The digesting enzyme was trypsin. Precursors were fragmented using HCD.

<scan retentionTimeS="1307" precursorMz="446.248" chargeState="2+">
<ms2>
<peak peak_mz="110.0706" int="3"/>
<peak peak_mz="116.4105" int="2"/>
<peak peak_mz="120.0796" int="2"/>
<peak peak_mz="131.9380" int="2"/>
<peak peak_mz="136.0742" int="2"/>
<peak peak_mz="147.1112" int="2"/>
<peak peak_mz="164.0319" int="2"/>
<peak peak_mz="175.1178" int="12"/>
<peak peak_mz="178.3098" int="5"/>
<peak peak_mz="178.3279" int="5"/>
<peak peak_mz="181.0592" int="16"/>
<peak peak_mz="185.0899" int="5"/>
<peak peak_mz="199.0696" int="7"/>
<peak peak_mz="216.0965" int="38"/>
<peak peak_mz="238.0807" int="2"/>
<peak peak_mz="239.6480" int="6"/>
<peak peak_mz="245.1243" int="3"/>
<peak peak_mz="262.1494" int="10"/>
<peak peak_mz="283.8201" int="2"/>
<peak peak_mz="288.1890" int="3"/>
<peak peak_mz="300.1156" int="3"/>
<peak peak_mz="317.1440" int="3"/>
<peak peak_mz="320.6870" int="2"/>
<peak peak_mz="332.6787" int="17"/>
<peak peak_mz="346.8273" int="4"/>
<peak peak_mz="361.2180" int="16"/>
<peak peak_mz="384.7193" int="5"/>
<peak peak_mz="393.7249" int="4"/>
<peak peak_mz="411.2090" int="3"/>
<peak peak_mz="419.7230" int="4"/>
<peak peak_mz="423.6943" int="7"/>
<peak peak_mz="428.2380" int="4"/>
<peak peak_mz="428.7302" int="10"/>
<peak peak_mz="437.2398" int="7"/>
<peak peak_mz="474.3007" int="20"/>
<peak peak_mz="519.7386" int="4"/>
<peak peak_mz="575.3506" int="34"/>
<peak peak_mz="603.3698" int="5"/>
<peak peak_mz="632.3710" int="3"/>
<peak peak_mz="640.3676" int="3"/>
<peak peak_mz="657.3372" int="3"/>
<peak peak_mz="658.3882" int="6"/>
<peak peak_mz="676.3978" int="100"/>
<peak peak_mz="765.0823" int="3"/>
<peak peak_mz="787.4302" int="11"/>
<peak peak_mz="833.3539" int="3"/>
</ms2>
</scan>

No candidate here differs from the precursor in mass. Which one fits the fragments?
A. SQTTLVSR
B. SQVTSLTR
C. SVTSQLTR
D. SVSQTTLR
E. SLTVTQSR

A
Matched b and y ions stand at 8 for A, 3 for B, 1 for C, 1 for D and 2 for E.

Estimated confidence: 0.99
Fragment annotation: 175.1178 y1, 199.0696 b2-NH3, 216.0965 b2, 245.1243 y2-NH3, 262.1494 y2, 300.1156 b3-NH3, 317.1440 b3, 361.2180 y3, 393.7249 y7-H2O^2, 437.2398 precursor-H2O^2, 474.3007 y4, 575.3506 y5, 658.3882 y6-H2O, 676.3978 y6, 787.4302 y7-NH3